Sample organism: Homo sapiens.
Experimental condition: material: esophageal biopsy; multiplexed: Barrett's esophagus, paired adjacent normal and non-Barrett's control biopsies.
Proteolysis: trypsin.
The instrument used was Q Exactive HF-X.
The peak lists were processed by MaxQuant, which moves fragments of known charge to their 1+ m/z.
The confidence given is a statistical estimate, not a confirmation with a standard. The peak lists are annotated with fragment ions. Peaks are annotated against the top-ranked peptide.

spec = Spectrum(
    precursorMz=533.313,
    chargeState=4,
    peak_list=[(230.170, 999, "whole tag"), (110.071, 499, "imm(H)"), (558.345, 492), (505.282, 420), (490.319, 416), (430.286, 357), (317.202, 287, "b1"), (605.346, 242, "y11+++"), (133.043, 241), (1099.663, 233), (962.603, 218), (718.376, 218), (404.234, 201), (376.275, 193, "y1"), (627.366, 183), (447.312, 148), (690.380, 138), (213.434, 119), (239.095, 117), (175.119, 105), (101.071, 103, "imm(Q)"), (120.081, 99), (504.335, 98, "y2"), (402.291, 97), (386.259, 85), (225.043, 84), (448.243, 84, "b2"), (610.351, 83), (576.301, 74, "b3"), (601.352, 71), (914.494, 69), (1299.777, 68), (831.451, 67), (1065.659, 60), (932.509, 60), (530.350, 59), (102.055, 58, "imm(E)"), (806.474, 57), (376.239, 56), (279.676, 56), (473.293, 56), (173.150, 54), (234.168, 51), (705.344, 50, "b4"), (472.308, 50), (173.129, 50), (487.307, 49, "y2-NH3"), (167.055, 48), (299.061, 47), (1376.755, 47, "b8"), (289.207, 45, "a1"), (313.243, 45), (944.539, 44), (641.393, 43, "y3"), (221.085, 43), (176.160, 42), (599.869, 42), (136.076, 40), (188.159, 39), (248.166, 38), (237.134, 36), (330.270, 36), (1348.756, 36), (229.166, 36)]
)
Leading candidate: (tmt)-SMQETVNK(tmt)LHQK(tmt)
ID confidence: 0.99
Modifications: a TMT 6/10/11-plex tag on the N-terminus, a TMT 6/10/11-plex tag on K8 and a TMT 6/10/11-plex tag on K12; Monoisotopic mass: 2129.2235 Da; Intensity explained: 34%; Cleavages seen: 8 of 11; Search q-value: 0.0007; Source protein: CAP-Gly domain-containing linker protein 1 (CLIP1, P30622); Location: 873-884; Protein's organism: Homo sapiens; Order taken from the database: T5-K8